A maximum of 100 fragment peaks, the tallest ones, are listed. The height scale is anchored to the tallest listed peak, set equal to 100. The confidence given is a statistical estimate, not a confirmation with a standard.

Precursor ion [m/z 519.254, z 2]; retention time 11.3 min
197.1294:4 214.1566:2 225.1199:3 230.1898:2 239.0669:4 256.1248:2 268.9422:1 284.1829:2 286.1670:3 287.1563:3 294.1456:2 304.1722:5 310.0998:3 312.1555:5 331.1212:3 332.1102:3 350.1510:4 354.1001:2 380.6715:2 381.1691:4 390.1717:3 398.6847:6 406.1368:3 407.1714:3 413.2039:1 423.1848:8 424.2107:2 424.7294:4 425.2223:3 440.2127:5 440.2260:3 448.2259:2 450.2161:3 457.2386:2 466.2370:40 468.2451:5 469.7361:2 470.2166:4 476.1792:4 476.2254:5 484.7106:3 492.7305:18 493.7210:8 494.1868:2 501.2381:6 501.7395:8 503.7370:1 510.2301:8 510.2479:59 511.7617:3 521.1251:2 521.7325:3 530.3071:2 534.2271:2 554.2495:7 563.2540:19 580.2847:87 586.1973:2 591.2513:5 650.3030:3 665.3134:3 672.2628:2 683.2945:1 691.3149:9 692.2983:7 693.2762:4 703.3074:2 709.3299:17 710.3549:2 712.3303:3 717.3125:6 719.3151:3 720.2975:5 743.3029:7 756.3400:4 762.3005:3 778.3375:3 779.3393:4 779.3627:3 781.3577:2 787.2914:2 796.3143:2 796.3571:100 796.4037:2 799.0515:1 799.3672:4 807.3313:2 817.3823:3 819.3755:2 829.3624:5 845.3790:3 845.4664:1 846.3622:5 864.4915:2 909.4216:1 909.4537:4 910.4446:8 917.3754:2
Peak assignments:
y3 +YQR: 466.2370
y4 +N: 580.2847
y5 +E: 709.3299
y6 +S: 796.3571
y6(2+): 398.6847
y7 +L: 909.4537
y4-NH3: 563.2540
y5-H2O: 691.3149
y5-NH3: 692.2983
y6-H2O: 778.3375
y6-NH3: 779.3393
y6-NH3(2+): 390.1717
b2-NH3: 225.1199
b3-NH3: 312.1555
b4-H2O: 440.2127
b5-H2O: 554.2495
b6-H2O: 717.3125
b7-H2O: 845.3790
b7-NH3: 846.3622
a2: 214.1566
precursor-H2O(2+): 510.2479
int SENY: 494.1868
ID: QLSENYQR
Reliability: 0.99
Other candidates: nothing close
Mods: none; Molecular formula: C43H68N14O16; Share of listed intensity explained: 61%; Bonds covered: 5 of 7; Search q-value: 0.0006; Observed mass: 1036.493 Da

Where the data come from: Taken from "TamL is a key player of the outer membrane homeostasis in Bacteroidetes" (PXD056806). Organism(s): Flavobacterium johnsoniae. The digest was prepared with trypsin. Acquisition was done on timsTOF Pro.